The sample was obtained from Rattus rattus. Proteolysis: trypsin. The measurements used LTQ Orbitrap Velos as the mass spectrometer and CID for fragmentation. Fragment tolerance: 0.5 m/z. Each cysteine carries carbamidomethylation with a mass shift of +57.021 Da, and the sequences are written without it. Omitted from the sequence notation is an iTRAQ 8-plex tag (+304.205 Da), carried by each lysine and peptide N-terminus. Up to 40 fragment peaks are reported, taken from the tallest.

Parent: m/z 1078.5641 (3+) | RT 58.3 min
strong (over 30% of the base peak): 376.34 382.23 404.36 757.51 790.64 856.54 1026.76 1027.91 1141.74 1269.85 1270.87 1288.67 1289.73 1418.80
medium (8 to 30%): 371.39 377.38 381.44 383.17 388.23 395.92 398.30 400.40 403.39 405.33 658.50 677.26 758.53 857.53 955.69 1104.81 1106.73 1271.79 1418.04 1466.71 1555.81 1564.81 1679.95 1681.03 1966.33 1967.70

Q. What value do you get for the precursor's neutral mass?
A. 3232.670 Da, the result of (m/z minus 1.00728) times 3.

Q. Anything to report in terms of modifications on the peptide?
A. None to report.

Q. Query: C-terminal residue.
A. Residue: arginine (R).

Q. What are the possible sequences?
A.
#1 VSDAISTQYPVVDHEFDAVVVGAGGAGLR: 0.99

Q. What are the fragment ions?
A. y8 = 658.50; y9 = 757.51; y10 = 856.54; y11 = 955.69; y12 = 1026.76; y13 = 1141.74; y15 = 1418.04; b1 = 404.36; b5 = 790.64; b5^2 = 395.92; b8 = 1106.73; b9 = 1269.85; b13 = 1679.95; b17^2 = 1104.81; y4-H2O = 398.30; a1 = 376.34; b21^2 or y14 = 1288.67; b1+i = 405.33; y9+i = 758.53; y10+i = 857.53; b9+i = 1270.87; b13+i = 1681.03

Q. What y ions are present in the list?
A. y8, y9, y10, y11, y12, y13 and y15.

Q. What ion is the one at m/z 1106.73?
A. Ion: b8. m/z: 1106.73. Corresponds to the first 8 residues (VSDAISTQ), charge 1+.

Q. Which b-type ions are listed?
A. b1, b5, b8, b9, b13 and b17.